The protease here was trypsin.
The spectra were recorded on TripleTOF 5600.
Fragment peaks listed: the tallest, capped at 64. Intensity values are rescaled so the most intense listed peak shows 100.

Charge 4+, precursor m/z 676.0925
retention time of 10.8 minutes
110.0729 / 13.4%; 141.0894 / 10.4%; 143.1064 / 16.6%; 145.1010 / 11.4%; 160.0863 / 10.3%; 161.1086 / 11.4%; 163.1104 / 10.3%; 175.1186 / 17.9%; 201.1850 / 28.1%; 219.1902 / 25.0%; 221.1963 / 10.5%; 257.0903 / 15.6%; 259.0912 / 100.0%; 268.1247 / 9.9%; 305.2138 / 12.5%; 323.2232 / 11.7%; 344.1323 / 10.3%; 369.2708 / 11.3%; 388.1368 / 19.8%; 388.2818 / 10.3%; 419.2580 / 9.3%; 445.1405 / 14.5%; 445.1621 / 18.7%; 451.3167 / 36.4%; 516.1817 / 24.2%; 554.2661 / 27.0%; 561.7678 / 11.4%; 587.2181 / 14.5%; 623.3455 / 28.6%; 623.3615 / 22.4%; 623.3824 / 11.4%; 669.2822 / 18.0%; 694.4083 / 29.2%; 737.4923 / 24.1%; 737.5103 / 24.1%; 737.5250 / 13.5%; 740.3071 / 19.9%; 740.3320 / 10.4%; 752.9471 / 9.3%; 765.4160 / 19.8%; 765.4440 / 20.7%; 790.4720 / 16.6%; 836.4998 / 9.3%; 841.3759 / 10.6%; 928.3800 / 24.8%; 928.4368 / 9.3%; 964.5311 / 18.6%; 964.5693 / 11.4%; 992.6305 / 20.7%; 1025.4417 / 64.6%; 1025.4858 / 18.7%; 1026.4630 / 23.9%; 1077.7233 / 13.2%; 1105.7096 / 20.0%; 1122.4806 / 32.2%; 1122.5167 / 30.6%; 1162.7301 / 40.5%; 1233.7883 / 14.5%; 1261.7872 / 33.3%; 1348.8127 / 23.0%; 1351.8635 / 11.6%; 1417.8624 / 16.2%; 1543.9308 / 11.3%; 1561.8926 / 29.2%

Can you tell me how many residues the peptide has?
The peptide has 21 residues.

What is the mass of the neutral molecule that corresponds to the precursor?
Result 2700.341 Da; calc: (m/z − 1.00728) × 4.

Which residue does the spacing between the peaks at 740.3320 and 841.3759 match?
gap=101.0439; residue=threonine (T); residue mass=101.0477

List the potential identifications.
1) [iTRAQ8plex]-K[iTRAQ8plex]PTGLGVSSSGPPSTADSYER [0.99]

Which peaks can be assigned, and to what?
175.1186 = y1, 305.2138 = cleaved tag, 369.2708 = b1^2, 554.2661 = y4, 561.7678 = y10^2, 669.2822 = y5, 737.5103 = b1, 740.3320 = y6, 752.9471 = b10-H2O^2, 790.4720 = b11^2, 841.3759 = y7, 928.3800 = y8, 992.6305 = b4, 1025.4417 = y9, 1077.7233 = a5, 1105.7096 = b5, 1122.5167 = y10, 1162.7301 = b6, 1261.7872 = b7, 1348.8127 = b8, 1417.8624 = b9-H2O, 1561.8926 = b11-H2O

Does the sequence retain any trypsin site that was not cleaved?
No missed cleavages.

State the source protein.
Coatomer subunit gamma (Ahy_B03g068116, A0A445A8T0), residues 605 to 625.

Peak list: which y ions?
y1, y4, y5, y6, y7, y8, y9 and y10.